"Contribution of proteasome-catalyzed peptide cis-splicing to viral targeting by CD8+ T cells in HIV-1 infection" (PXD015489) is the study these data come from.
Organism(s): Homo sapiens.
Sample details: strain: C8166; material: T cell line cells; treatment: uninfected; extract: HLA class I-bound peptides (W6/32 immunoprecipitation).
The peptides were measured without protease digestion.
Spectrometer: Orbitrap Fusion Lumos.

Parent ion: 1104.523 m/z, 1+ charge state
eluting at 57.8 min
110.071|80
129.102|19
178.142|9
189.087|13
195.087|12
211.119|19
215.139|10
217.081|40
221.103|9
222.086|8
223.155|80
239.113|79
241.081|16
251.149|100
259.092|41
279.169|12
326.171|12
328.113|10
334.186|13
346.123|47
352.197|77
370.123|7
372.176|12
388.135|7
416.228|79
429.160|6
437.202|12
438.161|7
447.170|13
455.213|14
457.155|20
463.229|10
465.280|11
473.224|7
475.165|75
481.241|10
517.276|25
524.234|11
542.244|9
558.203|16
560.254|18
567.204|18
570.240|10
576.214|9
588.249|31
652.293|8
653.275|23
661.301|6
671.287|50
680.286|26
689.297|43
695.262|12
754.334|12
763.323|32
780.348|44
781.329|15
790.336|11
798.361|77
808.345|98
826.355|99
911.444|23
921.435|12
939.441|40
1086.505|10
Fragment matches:
| m/z | ion |
|---|---|
| 110.071 | H immonium |
| 189.087 | a2 |
| 211.119 | TH-CO internal |
| 215.139 | LT internal |
| 217.081 | b2 |
| 221.103 | TH-H2O internal |
| 223.155 | HI-CO internal |
| 239.113 | TH internal |
| 241.081 | EE-H2O internal |
| 251.149 | HI internal |
| 259.092 | EE internal |
| 279.169 | y2 |
| 334.186 | LTH-H2O internal |
| 346.123 | b3 |
| 352.197 | LTH internal |
| 370.123 | EEE-H2O internal |
| 372.176 | EEL internal |
| 388.135 | EEE internal |
| 416.228 | y3 |
| 447.170 | a4 |
| 457.155 | b4-H2O |
| 465.280 | LTHI internal |
| 473.224 | EELT internal |
| 475.165 | b4 |
| 481.241 | ELTH internal |
| 517.276 | y4 |
| 560.254 | a5 |
| 570.240 | b5-H2O |
| 588.249 | b5 |
| 661.301 | a6 |
| 671.287 | b6-H2O |
| 689.297 | b6 |
| 798.361 | a7 |
| 808.345 | b7-H2O |
| 826.355 | b7 |
| 911.444 | a8 |
| 921.435 | b8-H2O |
| 939.441 | b8 |
| 1086.505 | precursor-H2O |
Putative peptide: SEEELTHIF 0.99
Monoisotopic mass: 1103.5135 Da
Share of listed intensity explained: 80%
Backbone bonds with an ion: 7 of 8
Organism: Homo sapiens
Measured neutral mass: 1103.516 Da
Order taken from the database: S1-E2